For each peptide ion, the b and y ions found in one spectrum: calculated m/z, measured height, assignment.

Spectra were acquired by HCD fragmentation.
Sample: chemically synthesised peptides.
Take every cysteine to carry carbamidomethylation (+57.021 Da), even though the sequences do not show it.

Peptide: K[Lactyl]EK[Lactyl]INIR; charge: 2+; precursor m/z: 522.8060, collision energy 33
175.119	16	y1
288.203	8	y2
322.187	1	b4 2+
330.166	19	b2
358.227	3	y5 2+
379.208	1	b5 2+
402.246	31	y3
422.748	1	y6 2+
515.330	42	y4
530.282	24	b3
643.366	2	b4
715.446	100	y5
757.409	2	b5
844.489	71	y6
870.493	1	b6

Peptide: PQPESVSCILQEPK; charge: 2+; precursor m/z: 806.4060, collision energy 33
147.113	8	y1
226.119	83	b2
244.166	30	y2
373.208	3	y3
452.214	3	b4
501.267	10	y4
537.287	1	y9 2+
539.246	1	b5
614.351	14	y5
638.314	1	b6
693.850	16	y12 2+
727.435	7	y6
885.377	1	b8
887.466	8	y7
974.498	31	y8
998.461	2	b9
1073.566	9	y9
1111.545	1	b10
1160.598	25	y10
1289.641	10	y11
1386.693	100	y12

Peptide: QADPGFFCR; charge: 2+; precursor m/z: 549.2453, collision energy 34
175.119	10	y1
200.103	5	b2
315.130	5	b3
315.147	1	y4 2+
335.150	7	y2
392.184	24	y6 2+
449.697	1	y7 2+
482.218	19	y3
629.286	13	y4
686.308	32	y5
783.361	100	y6
898.388	10	y7
923.372	1	b8
969.425	2	y8

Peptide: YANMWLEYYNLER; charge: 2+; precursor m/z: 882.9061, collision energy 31
175.119	84	y1
235.108	31	b2
304.162	11	y2
349.151	90	b3
480.191	13	b4
531.289	32	y4
666.270	34	b5
694.352	47	y5
801.375	8	y12 2+
857.415	97	y6
986.458	100	y7
1099.542	91	y8
1285.621	67	y9

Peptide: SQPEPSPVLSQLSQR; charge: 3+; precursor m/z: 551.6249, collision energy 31
175.119	32	y1
216.098	100	b2
252.150	3	y4 2+
303.178	9	y2
313.151	1	b3
316.180	3	y5 2+
359.696	6	y6 2+
390.210	39	y3
442.193	7	b4
503.294	49	y4
514.298	23	y9 2+
539.246	2	b5
557.814	2	y10 2+
606.341	17	y11 2+
626.278	13	b6
631.352	27	y5
718.384	72	y6
719.388	42	y13 2+
723.331	2	b7
822.399	15	b8
831.468	54	y7
930.537	10	y8
935.483	4	b9
1027.589	13	y9
1114.621	4	y10
1150.574	1	b11
1211.674	18	y11

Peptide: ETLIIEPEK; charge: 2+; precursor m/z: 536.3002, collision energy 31
147.113	12	y1
231.098	9	b2
276.155	3	y2
344.182	9	b3
364.713	2	y6 2+
373.208	100	y3
421.255	1	y7 2+
457.266	5	b4
502.251	24	y4
570.350	1	b5
615.335	78	y5
728.419	29	y6
841.503	19	y7
925.488	1	b8

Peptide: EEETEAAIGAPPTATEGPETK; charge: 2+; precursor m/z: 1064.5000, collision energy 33
248.160	11	y2
259.092	43	b2
388.135	31	b3
474.256	17	y4
489.183	17	b4
531.277	35	y5
660.320	10	y6
760.300	13	b7
761.368	10	y7
820.412	10	y17 2+
832.405	9	y8
1127.558	100	y11
1198.595	11	y12
1255.616	30	y13

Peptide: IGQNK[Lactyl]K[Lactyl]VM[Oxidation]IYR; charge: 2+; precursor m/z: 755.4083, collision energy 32
171.113	30	b2
175.119	100	y1
299.171	19	b3
338.182	65	y2
413.214	33	b4
449.247	8	y6 2+
451.266	34	y3
530.279	5	b8 2+
549.305	15	y7 2+
598.302	42	y4
606.326	4	y8 2+
613.330	25	b5
668.352	2	b10 2+
670.356	5	y9 2+
697.370	76	y5
698.866	16	y10 2+
813.446	14	b6
897.486	40	y6
912.515	3	b7
1059.550	2	b8
1097.602	29	y7
1211.645	28	y8
1396.725	2	y10

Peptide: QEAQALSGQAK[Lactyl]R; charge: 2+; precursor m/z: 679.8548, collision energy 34
175.119	24	y1
258.108	21	b2
329.146	31	b3
375.235	6	y2
446.272	10	y3
457.204	3	b4
528.241	3	b5
574.331	4	y4
631.352	39	y5
641.325	1	b6
718.384	100	y6
831.468	71	y7
902.505	76	y8
1030.564	32	y9
1101.601	54	y10
1230.644	6	y11

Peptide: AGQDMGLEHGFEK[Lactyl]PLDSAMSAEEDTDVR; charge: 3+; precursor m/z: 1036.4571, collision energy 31
129.066	13	b2
175.119	82	y1
195.111	11	y3 2+
257.124	24	b3
274.187	84	y2
372.151	29	b4
389.214	5	y3
490.262	26	y4
498.714	2	b10 2+
503.192	5	b5
576.745	3	y10 2+
605.289	16	y5
734.332	55	y6
736.827	8	b13 2+
802.340	2	b8
818.362	19	y15 2+
841.896	17	b15 2+
863.374	58	y7
899.409	8	b16 2+
918.420	27	y16 2+
934.411	66	y8
939.399	10	b9
942.925	12	b17 2+
978.444	7	b18 2+
982.941	14	y17 2+
996.420	2	b10
1021.443	100	y9
1056.475	8	y18 2+
1143.489	11	b11
1152.484	99	y10
1187.520	2	b22 2+
1223.521	29	y11
1272.531	23	b12
1310.553	22	y12
1425.580	14	y13
1472.647	60	b13
1538.664	5	y14
1635.717	19	y15
1955.880	1	b18

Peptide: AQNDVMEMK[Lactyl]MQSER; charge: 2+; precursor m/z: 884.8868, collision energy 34
175.119	40	y1
200.103	32	b2
304.162	4	y2
314.146	7	b3
391.194	10	y3
429.173	19	b4
519.252	12	y4
528.241	4	b5
650.293	26	y5
850.409	24	y6
981.449	37	y7
1110.492	51	y8
1241.532	100	y9
1340.601	29	y10
1455.628	14	y11
1569.671	14	y12